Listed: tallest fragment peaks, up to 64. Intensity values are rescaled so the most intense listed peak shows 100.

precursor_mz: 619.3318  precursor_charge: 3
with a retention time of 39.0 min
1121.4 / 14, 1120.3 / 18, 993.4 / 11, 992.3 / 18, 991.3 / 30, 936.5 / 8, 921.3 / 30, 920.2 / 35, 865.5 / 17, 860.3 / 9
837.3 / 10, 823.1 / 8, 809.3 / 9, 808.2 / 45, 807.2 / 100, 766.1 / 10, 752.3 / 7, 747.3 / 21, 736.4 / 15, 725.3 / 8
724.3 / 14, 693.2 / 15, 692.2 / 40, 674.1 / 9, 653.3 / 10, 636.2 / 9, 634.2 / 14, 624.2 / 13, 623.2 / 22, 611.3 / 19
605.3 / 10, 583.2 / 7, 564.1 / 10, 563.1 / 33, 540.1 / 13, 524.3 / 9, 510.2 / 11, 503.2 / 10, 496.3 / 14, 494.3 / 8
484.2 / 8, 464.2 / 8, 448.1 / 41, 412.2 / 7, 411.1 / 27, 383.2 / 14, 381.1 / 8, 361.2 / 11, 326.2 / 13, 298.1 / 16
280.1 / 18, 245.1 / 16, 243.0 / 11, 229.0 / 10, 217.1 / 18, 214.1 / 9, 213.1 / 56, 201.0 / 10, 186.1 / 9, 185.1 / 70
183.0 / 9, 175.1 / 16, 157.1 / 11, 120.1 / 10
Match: LVLPSLLEALDEDSWR
Probability: 0.99
Mass error: +0.5 ppm
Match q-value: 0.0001
Taxon: Drosophila melanogaster
Precursor neutral mass: 1854.974 Da
Assigned peaks:
* 807.2 = y6
* 185.1 = a2
* 213.1 = b2
* 808.2 = y6 isotope
* 448.1 = y3
* 692.2 = y5
* 920.2 = y7
* 563.1 = y4
* 991.3 = y8
* 623.2 = b6
* 992.3 = y8 isotope
* 1120.3 = y9
* 865.5 = b8
* 175.1 = y1
* 298.1 = a3
* 693.2 = y5 isotope
* 736.4 = b7
* 1121.4 = y9 isotope
* 496.3 = y8 2+
* 326.2 = b3
* 510.2 = b5
* 361.2 = y2
* 766.1 = y13 2+
* 605.3 = b6-H2O
* 564.1 = y4 isotope
* 936.5 = b9
* 583.2 = b11 2+

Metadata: The study covers Drosophila melanogaster and Homo sapiens. Experimental condition: strain: S2. For digestion, trypsin was used. Note that the instrument was Orbitrap Fusion. Fragment masses are of low resolution, good to about 0.5 m/z.